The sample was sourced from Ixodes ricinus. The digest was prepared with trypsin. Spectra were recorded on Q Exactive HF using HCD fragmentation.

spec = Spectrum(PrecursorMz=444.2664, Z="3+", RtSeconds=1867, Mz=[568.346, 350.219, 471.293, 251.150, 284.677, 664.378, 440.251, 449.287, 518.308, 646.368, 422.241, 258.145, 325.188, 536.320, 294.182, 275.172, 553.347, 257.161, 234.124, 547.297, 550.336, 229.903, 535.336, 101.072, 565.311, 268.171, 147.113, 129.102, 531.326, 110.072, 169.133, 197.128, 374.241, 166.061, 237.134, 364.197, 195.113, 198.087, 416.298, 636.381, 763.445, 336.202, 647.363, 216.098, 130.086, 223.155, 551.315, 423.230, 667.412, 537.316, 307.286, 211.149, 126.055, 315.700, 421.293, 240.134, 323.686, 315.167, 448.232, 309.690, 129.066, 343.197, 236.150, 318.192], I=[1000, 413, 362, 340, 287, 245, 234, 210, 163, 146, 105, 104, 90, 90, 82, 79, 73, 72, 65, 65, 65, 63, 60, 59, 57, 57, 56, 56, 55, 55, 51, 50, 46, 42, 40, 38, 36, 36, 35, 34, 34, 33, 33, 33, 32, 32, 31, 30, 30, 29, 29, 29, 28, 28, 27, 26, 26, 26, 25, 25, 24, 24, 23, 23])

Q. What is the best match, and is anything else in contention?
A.
#1 LHVVSQVPPVQK (99%)

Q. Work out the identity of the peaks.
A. 568.346 y5, 350.219 b3, 471.293 y4, 251.150 b2, 284.677 y5++, 664.378 b6, 449.287 b4, 518.308 b5-H2O, 646.368 b6-H2O, 422.241 b8-NH3++, 258.145 y2-NH3, 325.188 QVP internal, 536.320 b5, 294.182 VPP internal, 275.172 y2, 257.161 y2-H2O, 101.072 Imm-Q, 147.113 y1, 129.102 y1-H2O, 110.072 Imm-H, 169.133 VP-CO internal, 197.128 VP internal, 374.241 y3, 237.134 HV internal, 195.113 PP internal, 198.087 SQ-H2O internal, 636.381 a6, 763.445 b7, 336.202 HVV internal, 216.098 SQ internal, 130.086 y1-NH3, 223.155 a2, 551.315 y5-NH3, 667.412 y6, 421.293 a4, 323.686 b6-H2O++, 315.167 VSQ internal, 236.150 y4++

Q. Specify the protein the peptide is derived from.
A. Putative vitellogenin-2 (V5H7G7), residues 1294 to 1305.

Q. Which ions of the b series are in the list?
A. b2, b3, b4, b5, b6 and b7.

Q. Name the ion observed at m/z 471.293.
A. m/z 471.293, ion y4, the last 4 residues (PVQK), charge 1+.

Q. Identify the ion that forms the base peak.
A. m/z 568.346: y5, the last 5 residues (PPVQK), charge 1+.